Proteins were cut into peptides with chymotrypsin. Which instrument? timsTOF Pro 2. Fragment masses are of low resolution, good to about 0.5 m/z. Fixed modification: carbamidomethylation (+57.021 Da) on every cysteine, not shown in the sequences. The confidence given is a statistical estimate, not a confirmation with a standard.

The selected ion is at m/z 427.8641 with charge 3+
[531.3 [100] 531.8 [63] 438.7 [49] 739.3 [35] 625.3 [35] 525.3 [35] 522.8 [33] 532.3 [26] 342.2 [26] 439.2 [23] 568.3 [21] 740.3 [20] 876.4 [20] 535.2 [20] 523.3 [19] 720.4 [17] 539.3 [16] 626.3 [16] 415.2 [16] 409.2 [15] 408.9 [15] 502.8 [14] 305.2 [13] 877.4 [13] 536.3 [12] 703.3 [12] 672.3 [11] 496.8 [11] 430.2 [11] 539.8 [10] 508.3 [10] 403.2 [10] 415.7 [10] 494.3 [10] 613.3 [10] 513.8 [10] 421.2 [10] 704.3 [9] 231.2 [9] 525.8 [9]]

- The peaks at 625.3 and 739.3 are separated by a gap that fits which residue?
  A gap of 114.0 fits asparagine (N), residue mass 114.0.

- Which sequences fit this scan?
  GYGKHNGPEHW
Estimated confidence: near certain, 99%

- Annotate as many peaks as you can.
  y2 = 342.2, y4 = 568.3, y5 = 625.3, y6 = 739.3, y7 = 876.4, y7++ = 438.7, y8++ = 502.8, y9++ = 531.3, y10+++ = 409.2, b10++ = 539.3, b5-H2O = 525.3, y5 13C = 626.3, y6 13C = 740.3, y7 13C = 877.4

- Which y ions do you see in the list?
  y2, y4, y5, y6, y7, y8, y9 and y10.